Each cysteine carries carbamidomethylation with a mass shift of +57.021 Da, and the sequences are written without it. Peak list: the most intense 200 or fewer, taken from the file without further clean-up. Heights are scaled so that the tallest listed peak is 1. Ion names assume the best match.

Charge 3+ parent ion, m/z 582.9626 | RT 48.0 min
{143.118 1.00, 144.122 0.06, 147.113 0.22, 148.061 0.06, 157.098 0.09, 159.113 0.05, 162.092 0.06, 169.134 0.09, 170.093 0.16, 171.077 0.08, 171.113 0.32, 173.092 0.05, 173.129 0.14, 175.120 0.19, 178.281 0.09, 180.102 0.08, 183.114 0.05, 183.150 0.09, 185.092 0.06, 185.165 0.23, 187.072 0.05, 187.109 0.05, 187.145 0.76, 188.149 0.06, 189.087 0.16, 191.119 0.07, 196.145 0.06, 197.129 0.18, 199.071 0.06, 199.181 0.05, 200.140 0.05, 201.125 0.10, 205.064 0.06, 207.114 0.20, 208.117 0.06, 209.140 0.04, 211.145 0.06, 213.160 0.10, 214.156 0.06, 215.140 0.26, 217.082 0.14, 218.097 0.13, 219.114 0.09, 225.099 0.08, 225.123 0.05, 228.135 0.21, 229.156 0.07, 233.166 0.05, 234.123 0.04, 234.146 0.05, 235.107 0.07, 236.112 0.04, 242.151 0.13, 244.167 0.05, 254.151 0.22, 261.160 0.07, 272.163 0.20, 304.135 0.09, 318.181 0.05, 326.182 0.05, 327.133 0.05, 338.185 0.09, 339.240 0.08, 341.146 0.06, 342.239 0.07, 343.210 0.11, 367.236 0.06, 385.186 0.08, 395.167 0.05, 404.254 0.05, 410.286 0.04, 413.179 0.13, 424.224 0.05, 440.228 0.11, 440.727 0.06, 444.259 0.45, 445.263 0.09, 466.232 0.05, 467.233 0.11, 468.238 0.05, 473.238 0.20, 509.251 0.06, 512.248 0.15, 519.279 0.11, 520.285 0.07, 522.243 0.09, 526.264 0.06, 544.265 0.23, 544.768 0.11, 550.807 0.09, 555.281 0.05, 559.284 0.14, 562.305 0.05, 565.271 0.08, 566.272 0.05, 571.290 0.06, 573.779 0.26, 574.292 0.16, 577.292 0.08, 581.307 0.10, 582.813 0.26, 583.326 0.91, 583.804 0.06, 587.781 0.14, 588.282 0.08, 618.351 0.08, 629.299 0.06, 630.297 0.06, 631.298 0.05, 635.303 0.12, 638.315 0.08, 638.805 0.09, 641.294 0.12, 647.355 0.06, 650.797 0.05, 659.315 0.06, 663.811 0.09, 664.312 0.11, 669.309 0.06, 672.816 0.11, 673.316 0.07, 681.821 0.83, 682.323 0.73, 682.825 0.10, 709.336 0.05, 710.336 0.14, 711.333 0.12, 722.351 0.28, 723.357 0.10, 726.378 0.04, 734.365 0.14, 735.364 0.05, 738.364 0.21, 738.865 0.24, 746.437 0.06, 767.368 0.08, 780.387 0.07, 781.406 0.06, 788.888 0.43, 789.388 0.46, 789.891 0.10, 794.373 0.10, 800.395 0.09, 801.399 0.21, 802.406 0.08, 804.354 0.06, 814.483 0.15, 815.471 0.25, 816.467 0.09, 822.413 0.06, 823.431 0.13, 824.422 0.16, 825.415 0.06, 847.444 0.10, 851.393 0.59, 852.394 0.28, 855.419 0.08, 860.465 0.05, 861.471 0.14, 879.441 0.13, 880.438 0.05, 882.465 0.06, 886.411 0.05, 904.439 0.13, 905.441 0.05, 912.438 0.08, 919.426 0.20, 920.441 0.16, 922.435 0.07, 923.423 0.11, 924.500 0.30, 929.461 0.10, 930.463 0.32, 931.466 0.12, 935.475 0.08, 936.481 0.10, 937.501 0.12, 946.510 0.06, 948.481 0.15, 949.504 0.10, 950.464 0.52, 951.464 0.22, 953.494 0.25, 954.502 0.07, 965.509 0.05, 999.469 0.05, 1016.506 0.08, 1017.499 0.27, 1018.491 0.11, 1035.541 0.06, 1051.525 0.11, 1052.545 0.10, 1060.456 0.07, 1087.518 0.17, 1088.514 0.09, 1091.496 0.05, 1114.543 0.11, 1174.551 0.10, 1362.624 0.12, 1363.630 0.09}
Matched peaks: y1 = 175.120; y3 = 343.210; y4 = 444.259; y5 = 559.284; y6 = 722.351; y7 = 851.393; y8 = 950.464; y9 = 1087.518; y9++ = 544.265; y10 = 1174.551; y10++ = 587.781; y12 = 1362.624; y12++ = 681.821; y13++ = 738.364; y14++ = 788.888; y14+++ = 526.264; b2 = 171.113; b3 = 272.163; y3-NH3 = 326.182; y11-H2O++ = 629.299; y12-H2O++ = 672.816; b3-H2O = 254.151; b4-H2O = 367.236; a2 = 143.118; a3 = 244.167; parent-NH3+++ = 577.292; int STSH = 413.179; a2 M+1 = 144.122; y4 M+1 = 445.263; y9++ M+1 = 544.768; y10++ M+1 = 588.282; y12-H2O++ M+1 = 673.316; y12++ M+1 = 682.323; y12++ M+2 = 682.825; y6 M+1 = 723.357; y13++ M+1 = 738.865; y14++ M+1 = 789.388; y14++ M+2 = 789.891; y7 M+1 = 852.394; y8 M+1 = 951.464; y9 M+1 = 1088.514; y12 M+1 = 1363.630
First choice: GITISTSHVEYDTPAR
Chance of being right: 99%
Molecular formula: C75H119N21O27; Precursor mass error: +4.3 ppm; Matched intensity: 37%; Neutral mass: 1745.866 Da; Order not shown by the fragments: G1-I2, S5-T6, P14-A15

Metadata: The sample: organism: Diploria labyrinthiformis; material: coral nubbin (tissue with skeleton). Proteins were proteolysed with trypsin. The instrument used was Orbitrap Fusion Lumos.